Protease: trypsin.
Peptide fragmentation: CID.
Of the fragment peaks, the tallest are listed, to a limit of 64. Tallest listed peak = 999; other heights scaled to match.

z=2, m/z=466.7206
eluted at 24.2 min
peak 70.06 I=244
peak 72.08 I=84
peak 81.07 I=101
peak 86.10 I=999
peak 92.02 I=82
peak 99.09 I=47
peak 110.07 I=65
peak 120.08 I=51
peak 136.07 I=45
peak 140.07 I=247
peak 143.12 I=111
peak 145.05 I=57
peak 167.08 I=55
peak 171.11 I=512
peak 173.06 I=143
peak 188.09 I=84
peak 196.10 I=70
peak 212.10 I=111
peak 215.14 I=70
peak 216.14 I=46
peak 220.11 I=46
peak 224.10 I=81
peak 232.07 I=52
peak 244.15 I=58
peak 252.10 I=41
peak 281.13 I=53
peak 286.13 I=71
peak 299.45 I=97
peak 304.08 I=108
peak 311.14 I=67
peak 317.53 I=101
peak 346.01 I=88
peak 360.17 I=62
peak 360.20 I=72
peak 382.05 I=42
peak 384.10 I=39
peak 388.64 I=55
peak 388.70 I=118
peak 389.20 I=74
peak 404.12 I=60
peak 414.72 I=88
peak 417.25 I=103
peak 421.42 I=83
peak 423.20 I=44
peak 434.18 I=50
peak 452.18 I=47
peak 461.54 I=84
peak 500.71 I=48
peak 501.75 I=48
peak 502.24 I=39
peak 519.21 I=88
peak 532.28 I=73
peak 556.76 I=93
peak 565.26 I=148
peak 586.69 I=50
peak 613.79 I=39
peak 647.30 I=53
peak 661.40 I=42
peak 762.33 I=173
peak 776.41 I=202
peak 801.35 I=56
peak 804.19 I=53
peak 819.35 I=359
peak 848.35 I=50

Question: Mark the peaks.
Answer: 86.10 [immonium L/I], 143.12 [a2], 171.11 [b2], 647.30 [y5], 762.33 [y6], 819.35 [y7]

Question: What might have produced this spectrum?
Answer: LGDDDLER
Chance of being right: 99%
Also possible: none